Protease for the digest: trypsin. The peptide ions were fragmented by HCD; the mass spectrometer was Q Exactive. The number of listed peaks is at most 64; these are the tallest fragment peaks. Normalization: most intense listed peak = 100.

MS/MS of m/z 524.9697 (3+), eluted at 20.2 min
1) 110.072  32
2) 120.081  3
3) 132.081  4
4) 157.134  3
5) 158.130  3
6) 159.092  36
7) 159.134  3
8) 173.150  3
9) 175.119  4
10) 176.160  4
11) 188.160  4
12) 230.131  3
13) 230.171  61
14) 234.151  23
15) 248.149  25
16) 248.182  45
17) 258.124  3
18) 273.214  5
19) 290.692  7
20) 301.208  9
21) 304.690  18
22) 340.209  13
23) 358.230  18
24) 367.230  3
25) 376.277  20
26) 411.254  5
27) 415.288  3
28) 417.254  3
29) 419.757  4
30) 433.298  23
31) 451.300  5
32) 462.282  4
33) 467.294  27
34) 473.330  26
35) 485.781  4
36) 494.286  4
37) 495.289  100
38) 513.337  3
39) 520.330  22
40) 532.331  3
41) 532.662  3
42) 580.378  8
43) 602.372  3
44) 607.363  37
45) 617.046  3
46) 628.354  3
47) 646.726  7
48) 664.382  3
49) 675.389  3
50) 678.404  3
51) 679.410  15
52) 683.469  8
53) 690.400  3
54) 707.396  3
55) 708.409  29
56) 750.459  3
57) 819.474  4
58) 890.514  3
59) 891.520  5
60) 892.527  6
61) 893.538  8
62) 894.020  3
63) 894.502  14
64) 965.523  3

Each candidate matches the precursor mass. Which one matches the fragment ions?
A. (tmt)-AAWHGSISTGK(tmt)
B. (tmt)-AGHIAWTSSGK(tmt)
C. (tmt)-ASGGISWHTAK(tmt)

B.

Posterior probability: 99%
Annotation:
m/z 110.072: immonium H
m/z 159.092: immonium W
m/z 230.131: int(AW-CO)
m/z 230.171: whole tag
m/z 248.149: b3(2+)
m/z 258.124: int(AW)
m/z 273.214: a1
m/z 301.208: b1
m/z 304.690: b4(2+)
m/z 340.209: b5(2+)
m/z 358.230: b2
m/z 376.277: y1
m/z 415.288: y2-H2O
m/z 433.298: y2
m/z 467.294: a3
m/z 495.289: b3
m/z 520.330: y3
m/z 607.363: y4
m/z 679.410: b5
m/z 690.400: y5-H2O
m/z 708.409: y5
m/z 965.523: y7